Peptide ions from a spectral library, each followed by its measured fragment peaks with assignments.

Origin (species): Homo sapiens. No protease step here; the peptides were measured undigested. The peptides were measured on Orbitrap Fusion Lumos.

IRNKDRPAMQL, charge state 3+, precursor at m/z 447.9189
- peak 129.102 1
- peak 132.102 9 y1
- peak 197.128 7
- peak 242.150 3 y2-H2O
- peak 243.134 9 y2-NH3
- peak 253.166 1 b2-NH3
- peak 467.765 1 b8-NH3^2+
- peak 519.287 1
- peak 606.327 4
- peak 627.358 5 b5
- peak 783.459 6 b6
- peak 813.399 1 y7-NH3
- peak 880.513 1 b7
- peak 906.531 1
- peak 923.553 13 a8
- peak 935.554 3
- peak 951.549 37 b8
- peak 985.465 2
- peak 989.564 3
- peak 994.590 3
- peak 1006.590 83
- peak 1034.584 7
- peak 1038.596 1
- peak 1054.594 52 a9
- peak 1062.581 5
- peak 1065.569 5 b9-NH3
- peak 1066.591 1
- peak 1082.589 100 b9
- peak 1086.513 7
- peak 1099.615 53
- peak 1165.642 3
- peak 1167.553 3
- peak 1182.653 31 a10
- peak 1193.621 16 b10-NH3
- peak 1210.648 76 b10
- peak 1228.657 3 y10
- peak 1276.711 7
- peak 1278.709 9
- peak 1324.721 13
Confidence in the match: very strong

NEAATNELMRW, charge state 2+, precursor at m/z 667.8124
- peak 129.102 2
- peak 181.060 2
- peak 185.055 2
- peak 188.070 2
- peak 198.087 2
- peak 199.071 4
- peak 205.097 2 y1
- peak 216.097 19 a2
- peak 226.082 11 b2-H2O
- peak 227.066 2 b2-NH3
- peak 244.092 40 b2
- peak 297.118 2 b3-H2O
- peak 298.103 5 b3-NH3
- peak 315.129 29 b3
- peak 361.197 10 y2
- peak 386.166 5 b4
- peak 487.212 2 b5
- peak 492.238 11 y3
- peak 566.293 3
- peak 605.322 14 y4
- peak 734.364 12 y5
- peak 745.364 2
- peak 785.374 2
- peak 816.401 2
- peak 848.406 27 y6
- peak 887.440 4
- peak 931.442 2 y7-H2O
- peak 932.441 6
- peak 949.453 67 y7
- peak 1002.481 7 y8-H2O
- peak 1006.431 2
- peak 1020.490 77 y8
- peak 1073.516 8 y9-H2O
- peak 1091.527 100 y9
- peak 1130.519 4 b10
- peak 1212.543 3
- peak 1230.553 20
- peak 1282.555 3
- peak 1299.584 4
- peak 1316.595 3
Confidence in the match: very strong